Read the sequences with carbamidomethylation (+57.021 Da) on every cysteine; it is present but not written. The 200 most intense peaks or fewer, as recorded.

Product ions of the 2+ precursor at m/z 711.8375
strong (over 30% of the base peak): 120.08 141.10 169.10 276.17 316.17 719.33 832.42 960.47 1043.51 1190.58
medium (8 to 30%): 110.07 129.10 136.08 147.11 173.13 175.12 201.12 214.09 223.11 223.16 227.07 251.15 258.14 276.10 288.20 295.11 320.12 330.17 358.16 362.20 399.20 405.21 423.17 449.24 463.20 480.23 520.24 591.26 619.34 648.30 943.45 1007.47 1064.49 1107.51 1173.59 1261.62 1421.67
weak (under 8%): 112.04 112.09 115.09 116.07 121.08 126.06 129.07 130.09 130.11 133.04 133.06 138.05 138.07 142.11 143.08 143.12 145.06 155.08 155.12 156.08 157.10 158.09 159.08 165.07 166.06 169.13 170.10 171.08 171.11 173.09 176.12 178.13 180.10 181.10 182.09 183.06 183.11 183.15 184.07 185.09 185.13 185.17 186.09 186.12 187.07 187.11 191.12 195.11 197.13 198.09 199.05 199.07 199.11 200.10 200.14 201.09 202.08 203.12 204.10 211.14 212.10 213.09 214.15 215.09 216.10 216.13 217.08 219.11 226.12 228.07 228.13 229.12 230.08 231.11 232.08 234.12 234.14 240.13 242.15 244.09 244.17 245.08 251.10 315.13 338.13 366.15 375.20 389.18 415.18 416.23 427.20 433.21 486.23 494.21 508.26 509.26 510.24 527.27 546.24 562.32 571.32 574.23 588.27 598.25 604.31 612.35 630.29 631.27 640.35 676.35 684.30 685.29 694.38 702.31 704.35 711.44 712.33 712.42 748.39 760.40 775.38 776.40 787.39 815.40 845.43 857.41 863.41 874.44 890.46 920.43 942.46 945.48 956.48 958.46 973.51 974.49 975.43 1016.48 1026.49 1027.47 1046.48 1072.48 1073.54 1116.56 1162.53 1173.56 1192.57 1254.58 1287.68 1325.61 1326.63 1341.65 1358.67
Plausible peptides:
1. PAFM(+15.99)QIAQDETR, probability 0.99
Molecular formula: C60H95N17O21S
Error: -0.3 ppm
Intensity explained: 56%
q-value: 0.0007
Peak identities: {"719.33": "y6", "169.10": "b2", "141.10": "a2", "832.42": "y7", "960.47": "y8", "1043.51": "y9-CH4SO", "276.17": "y2", "1190.58": "y10-CH4SO", "316.17": "b3", "120.08": "Imm-F", "405.21": "y3", "175.12": "y1", "648.30": "y5", "943.45": "y8-NH3", "227.07": "int DE-H2O", "1261.62": "y11-CH4SO", "520.24": "y4", "463.20": "b4", "276.10": "int M(+15.99)Q", "591.26": "b5", "1107.51": "y9", "399.20": "b4-CH4SO", "295.11": "int FM(+15.99)", "423.17": "int FM(+15.99)Q", "1254.58": "y10", "170.10": "b2 13C", "942.46": "y8-H2O", "389.18": "int M(+15.99)QI", "158.09": "y1-NH3", "200.10": "int AQ", "315.13": "int AQD", "702.31": "y6-NH3", "631.27": "y5-NH3", "704.35": "b6", "245.08": "int DE", "191.12": "int AF-CO", "219.11": "int AF", "1325.61": "y11", "216.10": "int QD-CO", "366.15": "int AFM(+15.99)", "214.15": "int QI-CO", "142.11": "a2 13C", "244.09": "int QD", "630.29": "y5-H2O", "112.09": "Imm-R-NH3", "574.23": "b5-NH3", "775.38": "b7", "242.15": "int QI", "676.35": "a6", "815.40": "y7-NH3", "640.35": "b6-CH4SO", "494.21": "int AFM(+15.99)Q", "185.13": "int IA", "121.08": "Imm-F 13C", "217.08": "int DE-CO", "228.07": "int DE-H2O 13C", "176.12": "y1 13C"}

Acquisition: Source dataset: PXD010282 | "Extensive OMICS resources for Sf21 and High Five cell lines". The study covers Spodoptera frugiperda and Trichoplusia ni. Digestion was done with trypsin. Note that fragments of known charge are reported as if singly charged.